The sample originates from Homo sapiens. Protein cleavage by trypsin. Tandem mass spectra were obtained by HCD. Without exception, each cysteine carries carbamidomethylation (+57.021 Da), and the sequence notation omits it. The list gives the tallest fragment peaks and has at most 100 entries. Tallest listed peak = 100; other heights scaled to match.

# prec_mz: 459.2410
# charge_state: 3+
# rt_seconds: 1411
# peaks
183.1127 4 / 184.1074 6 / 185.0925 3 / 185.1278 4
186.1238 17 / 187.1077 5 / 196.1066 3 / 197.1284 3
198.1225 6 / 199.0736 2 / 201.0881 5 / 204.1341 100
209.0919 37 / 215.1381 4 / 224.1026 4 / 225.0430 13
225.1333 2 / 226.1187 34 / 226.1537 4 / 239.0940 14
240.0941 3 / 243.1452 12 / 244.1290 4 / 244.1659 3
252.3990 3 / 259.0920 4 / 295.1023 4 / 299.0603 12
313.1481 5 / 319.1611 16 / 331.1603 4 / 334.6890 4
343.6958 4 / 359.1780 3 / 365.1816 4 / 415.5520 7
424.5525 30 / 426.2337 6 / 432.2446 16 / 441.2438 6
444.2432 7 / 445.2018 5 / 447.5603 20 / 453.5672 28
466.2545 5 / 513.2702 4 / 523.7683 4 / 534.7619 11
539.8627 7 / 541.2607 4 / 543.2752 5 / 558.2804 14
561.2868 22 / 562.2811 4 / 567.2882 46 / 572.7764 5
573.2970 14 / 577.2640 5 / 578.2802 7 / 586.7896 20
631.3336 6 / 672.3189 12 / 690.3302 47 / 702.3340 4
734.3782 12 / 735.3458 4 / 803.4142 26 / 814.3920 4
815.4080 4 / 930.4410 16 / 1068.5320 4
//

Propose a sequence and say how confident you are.
NKSDKLEELDGK - very high, 99%

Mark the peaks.
y2-H2O = 186.1238; y2-NH3 = 187.1077; y2 = 204.1341; b2-H2O = 225.1333; b2-NH3 = 226.1187; b2 = 243.1452; internal DK = 244.1290; internal EE = 259.0920; b3-NH3 = 313.1481; y3 = 319.1611; internal KSD = 331.1603; b6-H2O^2 = 334.6890; b6^2 = 343.6958; y4 = 432.2446; internal SDKL = 444.2432; b4 = 445.2018; p-NH3^3 = 453.5672; y8^2 = 466.2545; y9^2 = 523.7683; y5-H2O = 543.2752; y10-H2O^2 = 558.2804; y5 = 561.2868; y10^2 = 567.2882; b5 = 573.2970; b10-NH3^2 = 578.2802; b10^2 = 586.7896; y11^2 = 631.3336; y6-H2O = 672.3189; y6 = 690.3302; y7 = 803.4142

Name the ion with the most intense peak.
The signal at m/z 204.1341 corresponds to y2, namely the last 2 residues (GK), charge 1+.

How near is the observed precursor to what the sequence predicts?
That is an error of +1.5 ppm, since the calculated m/z is 459.2403.

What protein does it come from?
EMILIN-2 (EMILIN2, Q9BXX0), residues 275 to 286.